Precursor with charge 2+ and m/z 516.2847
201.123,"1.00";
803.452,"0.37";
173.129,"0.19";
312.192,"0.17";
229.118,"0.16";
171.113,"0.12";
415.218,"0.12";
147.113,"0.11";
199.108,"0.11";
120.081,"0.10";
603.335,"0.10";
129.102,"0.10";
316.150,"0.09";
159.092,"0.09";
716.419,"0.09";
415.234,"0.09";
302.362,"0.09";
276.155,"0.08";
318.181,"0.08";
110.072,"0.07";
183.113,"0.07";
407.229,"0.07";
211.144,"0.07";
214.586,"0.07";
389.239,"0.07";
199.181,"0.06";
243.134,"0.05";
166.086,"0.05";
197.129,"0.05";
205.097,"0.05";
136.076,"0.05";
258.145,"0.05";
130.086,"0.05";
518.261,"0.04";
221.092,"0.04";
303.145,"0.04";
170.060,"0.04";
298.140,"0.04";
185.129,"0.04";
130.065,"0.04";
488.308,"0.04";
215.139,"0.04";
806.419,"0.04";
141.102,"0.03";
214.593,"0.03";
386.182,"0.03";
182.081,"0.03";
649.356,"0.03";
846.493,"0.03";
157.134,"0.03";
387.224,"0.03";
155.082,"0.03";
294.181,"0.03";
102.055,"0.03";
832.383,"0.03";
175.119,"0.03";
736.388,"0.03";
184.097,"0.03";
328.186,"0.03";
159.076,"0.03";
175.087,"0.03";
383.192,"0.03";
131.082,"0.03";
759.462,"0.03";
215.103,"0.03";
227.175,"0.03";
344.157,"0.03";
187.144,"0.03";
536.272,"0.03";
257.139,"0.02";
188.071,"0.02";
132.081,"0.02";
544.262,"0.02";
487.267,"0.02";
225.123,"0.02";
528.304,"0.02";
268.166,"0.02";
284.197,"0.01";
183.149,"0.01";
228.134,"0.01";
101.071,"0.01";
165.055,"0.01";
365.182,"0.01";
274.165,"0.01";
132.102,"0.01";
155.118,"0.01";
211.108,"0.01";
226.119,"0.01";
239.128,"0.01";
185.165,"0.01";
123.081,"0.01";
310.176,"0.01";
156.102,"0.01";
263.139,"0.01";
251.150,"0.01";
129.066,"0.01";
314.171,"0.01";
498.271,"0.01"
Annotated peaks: 147.113 y1 +K | 276.155 y2 +E | 389.239 y3 +I | 488.308 y4 +V | 603.335 y5 +D | 716.419 y6 +L | 803.452 y7 +S | 229.118 b2 +DL | 316.150 b3 +S | 544.262 b5 +LD | 129.102 y1-H2O | 130.086 y1-NH3 | 258.145 y2-H2O | 211.108 b2-H2O | 298.140 b3-H2O | 201.123 a2 | 328.186 internal LDV | 415.218 internal SLDV | 102.055 imm E
Interpretation: DLSLDVIEK
How sure: 99%
PTMs: none | Backbone bonds with an ion: 7 of 8 | Precursor neutral mass: 1030.555 Da | Stretches of unproven order: D1-L2

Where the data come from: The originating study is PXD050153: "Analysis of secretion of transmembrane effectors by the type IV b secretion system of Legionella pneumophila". The sample was prepared from Legionella pneumophila. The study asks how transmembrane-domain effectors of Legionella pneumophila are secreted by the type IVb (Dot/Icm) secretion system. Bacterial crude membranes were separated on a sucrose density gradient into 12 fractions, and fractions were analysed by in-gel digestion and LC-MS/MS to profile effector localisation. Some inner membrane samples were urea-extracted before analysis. Digestion protease: trypsin. The fragmentation method was HCD, and the measurements were made on Q Exactive.